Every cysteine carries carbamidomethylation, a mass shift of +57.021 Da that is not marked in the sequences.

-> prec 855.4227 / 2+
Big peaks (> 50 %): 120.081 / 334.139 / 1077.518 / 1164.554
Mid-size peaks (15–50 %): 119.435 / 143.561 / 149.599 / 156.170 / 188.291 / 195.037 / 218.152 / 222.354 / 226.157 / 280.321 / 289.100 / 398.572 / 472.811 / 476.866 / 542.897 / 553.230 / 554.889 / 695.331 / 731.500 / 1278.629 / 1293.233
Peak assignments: y6+ at 695.331, y10+ at 1077.518, y11+ +S at 1164.554, b3+ +EGF at 334.139, imm F at 120.081
Leading candidate: EGFVLSPVEGTQGDFK 0.90
Error: +0.0 ppm
Backbone bonds with an ion: 4 of 15
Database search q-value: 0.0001
Protein match: NODAL modulator 1 (NOMO2, A0A671U6Y2)
Location: 855-870
Measured neutral mass: 1708.831 Da
Stretches of unproven order: E1-F3, V4-L5, P7-G10, T11-K16

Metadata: Sample organism: Sparus aurata. Experimental condition: material: liver; trial: overcrowding; time: 54 days. Peptides were generated by digestion with trypsin. Mass spectrometer used: Q Exactive.